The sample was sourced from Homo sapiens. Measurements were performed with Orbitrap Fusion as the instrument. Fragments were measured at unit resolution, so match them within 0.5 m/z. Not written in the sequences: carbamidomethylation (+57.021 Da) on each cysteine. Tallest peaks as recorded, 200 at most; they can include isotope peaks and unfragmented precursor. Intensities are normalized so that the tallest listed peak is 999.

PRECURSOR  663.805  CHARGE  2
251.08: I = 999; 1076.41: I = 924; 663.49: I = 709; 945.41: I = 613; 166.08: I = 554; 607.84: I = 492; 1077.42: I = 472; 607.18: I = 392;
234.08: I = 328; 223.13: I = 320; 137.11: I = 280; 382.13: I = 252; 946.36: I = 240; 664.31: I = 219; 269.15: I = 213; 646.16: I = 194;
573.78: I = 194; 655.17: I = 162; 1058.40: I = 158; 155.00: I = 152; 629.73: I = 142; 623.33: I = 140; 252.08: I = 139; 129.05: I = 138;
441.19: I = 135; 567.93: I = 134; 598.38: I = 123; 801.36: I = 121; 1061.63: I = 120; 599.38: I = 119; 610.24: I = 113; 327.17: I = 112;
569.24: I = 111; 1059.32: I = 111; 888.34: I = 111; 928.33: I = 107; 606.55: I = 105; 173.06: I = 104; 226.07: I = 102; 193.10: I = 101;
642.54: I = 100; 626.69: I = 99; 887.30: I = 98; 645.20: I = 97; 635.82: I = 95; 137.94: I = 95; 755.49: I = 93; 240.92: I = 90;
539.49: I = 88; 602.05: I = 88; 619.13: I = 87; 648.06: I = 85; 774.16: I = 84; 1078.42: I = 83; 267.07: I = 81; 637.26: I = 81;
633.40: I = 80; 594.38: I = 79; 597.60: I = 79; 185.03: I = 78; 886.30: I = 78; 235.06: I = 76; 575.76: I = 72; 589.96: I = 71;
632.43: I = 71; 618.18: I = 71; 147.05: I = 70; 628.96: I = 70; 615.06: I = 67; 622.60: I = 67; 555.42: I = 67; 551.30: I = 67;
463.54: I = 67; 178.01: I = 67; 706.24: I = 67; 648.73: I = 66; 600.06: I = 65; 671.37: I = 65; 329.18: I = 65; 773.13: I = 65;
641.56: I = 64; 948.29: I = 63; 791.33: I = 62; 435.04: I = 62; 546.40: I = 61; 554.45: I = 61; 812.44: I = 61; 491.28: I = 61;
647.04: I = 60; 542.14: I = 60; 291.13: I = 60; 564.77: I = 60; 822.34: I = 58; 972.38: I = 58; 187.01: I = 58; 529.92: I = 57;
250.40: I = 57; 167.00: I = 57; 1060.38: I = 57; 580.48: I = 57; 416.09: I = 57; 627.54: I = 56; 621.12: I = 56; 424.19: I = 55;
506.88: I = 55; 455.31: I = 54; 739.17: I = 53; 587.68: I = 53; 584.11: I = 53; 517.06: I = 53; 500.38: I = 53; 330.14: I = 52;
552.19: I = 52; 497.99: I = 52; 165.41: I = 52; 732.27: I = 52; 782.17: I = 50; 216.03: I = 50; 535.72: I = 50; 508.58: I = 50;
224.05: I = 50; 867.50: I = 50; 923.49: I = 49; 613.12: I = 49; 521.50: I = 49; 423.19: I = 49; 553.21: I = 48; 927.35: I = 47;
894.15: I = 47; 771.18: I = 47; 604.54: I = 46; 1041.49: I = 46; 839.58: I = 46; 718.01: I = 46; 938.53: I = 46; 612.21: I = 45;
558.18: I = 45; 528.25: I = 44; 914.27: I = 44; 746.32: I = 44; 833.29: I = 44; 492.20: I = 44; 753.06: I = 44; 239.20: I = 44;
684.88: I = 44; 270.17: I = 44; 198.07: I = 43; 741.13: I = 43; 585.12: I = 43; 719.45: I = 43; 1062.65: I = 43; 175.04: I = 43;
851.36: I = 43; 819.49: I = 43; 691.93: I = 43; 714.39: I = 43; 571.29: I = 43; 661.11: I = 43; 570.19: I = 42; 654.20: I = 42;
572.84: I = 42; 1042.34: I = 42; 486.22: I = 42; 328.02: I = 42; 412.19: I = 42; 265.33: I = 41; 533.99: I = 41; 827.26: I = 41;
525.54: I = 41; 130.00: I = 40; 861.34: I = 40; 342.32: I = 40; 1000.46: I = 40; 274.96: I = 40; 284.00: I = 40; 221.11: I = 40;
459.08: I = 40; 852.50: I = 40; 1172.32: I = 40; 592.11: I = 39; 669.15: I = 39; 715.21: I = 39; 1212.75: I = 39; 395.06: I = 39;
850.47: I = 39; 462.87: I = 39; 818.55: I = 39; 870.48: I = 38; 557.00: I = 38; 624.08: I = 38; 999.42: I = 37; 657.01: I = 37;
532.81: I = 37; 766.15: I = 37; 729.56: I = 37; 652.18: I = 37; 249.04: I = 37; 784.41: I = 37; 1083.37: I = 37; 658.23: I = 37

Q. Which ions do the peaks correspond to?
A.
y1	155.00
y2	226.07
y3	327.17
y4	441.19
y7	801.36
y8	888.34
y9	945.41
y10	1076.41
y11²⁺	607.18
b2	251.08
b3	382.13
b8	886.30
y1-H2O	137.11
y4-H2O	423.19
y4-NH3	424.19
y9-H2O	927.35
y9-NH3	928.33
y10-H2O	1058.40
b10-H2O	1083.37
a2	223.13
y9 13C	946.36
y10-H2O 13C	1059.32
y10 13C	1077.42

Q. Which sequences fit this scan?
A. IHMGSCAENTAK(+8.01), probability 99%

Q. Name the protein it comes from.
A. Acetyl-CoA acetyltransferase, mitochondrial (ACAT1, P24752), residues 191 to 202.

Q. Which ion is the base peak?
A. The m/z 251.08 peak is b2, meaning the first 2 residues (IH), charge 1+.